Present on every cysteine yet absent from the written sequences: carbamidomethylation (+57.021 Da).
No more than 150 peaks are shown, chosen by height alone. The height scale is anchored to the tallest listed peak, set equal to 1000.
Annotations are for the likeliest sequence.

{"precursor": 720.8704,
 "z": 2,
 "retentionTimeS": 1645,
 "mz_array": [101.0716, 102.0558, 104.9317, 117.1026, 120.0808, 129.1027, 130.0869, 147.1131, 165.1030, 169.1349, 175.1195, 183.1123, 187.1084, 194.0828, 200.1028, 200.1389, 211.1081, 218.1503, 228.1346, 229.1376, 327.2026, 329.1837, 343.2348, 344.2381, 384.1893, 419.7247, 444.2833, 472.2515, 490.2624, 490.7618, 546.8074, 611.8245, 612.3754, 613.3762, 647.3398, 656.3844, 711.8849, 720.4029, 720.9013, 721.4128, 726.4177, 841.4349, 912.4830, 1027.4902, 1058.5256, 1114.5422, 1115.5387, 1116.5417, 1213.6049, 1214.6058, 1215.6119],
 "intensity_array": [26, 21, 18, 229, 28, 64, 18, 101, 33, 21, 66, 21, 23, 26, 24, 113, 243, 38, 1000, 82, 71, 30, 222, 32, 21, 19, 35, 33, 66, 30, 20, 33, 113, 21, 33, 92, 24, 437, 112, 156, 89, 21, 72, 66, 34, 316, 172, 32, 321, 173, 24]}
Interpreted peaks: 147.11 y1, 343.23 y3, 444.28 y4, 612.38 y6, 726.42 y7, 841.43 y8, 912.48 y9, 1114.54 y11, 1213.60 y12, 228.13 b2, 327.20 b3, 129.10 y1-H2O, 130.09 y1-NH3, 211.11 b2-NH3, 200.14 a2, 187.11 internal VS, 384.19 internal NPAT, 101.07 Q immonium, 229.14 b2 isotope, 344.24 y3 isotope, 613.38 y6 isotope, 1115.54 y11 isotope, 1116.54 y11 2nd isotope, 1214.61 y12 isotope, 1215.61 y12 2nd isotope
Candidate: VQVSDADNPATPVK (confident)
Modified residues: none
Formula: C61H101N17O23
Share of listed intensity explained: 67%
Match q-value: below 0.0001
Protein match: Extracellular solute-binding protein, family 1 (Pden_2152, A1B400)

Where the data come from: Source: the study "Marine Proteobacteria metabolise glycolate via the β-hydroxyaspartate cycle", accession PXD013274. The sample was taken from Paracoccus denitrificans PD1222. Experimental condition: strain: PD1222; material: cells; time: mid-exponential phase; extract: SDS lysate, tryptic peptides (SP3). The proteins were cleaved with trypsin. Data acquired on Q Exactive.